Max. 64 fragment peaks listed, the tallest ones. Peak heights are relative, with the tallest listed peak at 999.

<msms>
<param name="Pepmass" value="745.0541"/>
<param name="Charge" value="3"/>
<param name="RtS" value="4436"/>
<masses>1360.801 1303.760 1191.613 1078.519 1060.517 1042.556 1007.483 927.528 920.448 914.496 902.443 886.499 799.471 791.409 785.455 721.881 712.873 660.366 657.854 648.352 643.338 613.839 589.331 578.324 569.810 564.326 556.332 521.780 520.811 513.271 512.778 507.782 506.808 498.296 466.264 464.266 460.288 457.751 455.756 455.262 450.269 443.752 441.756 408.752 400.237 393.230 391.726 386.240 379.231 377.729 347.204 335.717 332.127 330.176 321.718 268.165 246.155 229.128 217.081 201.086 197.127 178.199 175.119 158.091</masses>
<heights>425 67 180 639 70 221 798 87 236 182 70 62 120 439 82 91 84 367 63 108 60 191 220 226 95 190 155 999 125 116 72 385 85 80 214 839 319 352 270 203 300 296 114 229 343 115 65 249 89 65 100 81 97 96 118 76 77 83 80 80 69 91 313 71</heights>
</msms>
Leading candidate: DQK(me2)K(me2)TQEQLASEMAELTAR, 85%; else another sequence or form, 15%
Modified residues: dimethylation on K3 and dimethylation on K4
Molecular formula: C93H161N27O34S
Error: -0.7 ppm
Backbone bonds with an ion: 13 of 18
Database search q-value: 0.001
Protein match: Moesin (Msn, P26041)
Position in protein: 409-427
Observed mass: 2232.140 Da
Stretches of unproven order: D1-Q6
Explained peaks: y1 at 175.119 | y2 at 246.155 | y3 at 347.204 | y4 at 460.288 | y5 at 589.331 | y6 at 660.366 | y7 at 791.409 | y8 at 920.448 | y9 at 1007.483 | y10 at 1078.519 | y11 at 1191.613 | b6 at 785.455 | b6(2+) at 393.230 | b7 at 914.496 | b7(2+) at 457.751 | b8 at 1042.556 | b8(2+) at 521.780 | b9(2+) at 578.324 | b10(2+) at 613.839 | b12(2+) at 721.881 | y1-NH3 at 158.091 | y2-NH3 at 229.128 | y3-NH3 at 330.176 | y6-NH3 at 643.338 | y8-H2O at 902.443 | y10-H2O at 1060.517 | b8-H2O(2+) at 512.778 | b8-NH3(2+) at 513.271 | b9-NH3(2+) at 569.810 | b11-H2O(2+) at 648.352 | b12-H2O(2+) at 712.873 | a7 at 886.499 | int(AE) at 201.086 | int(SE) at 217.081 | int(EMA) at 332.127 | int(K(me2)TQ) at 386.240

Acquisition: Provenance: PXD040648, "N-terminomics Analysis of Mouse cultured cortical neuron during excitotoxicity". Taxon: Mus musculus. The sample: strain: C57BL/6; material: primary cortical neurons (embryonic, 7 days in vitro); medium: neurobasal medium with B27; extract: N-terminal peptide enrichment (TAILS); fraction: fraction 2. The peptides come from proteins digested with trypsin. How were the spectra acquired? On LTQ Orbitrap, using HCD.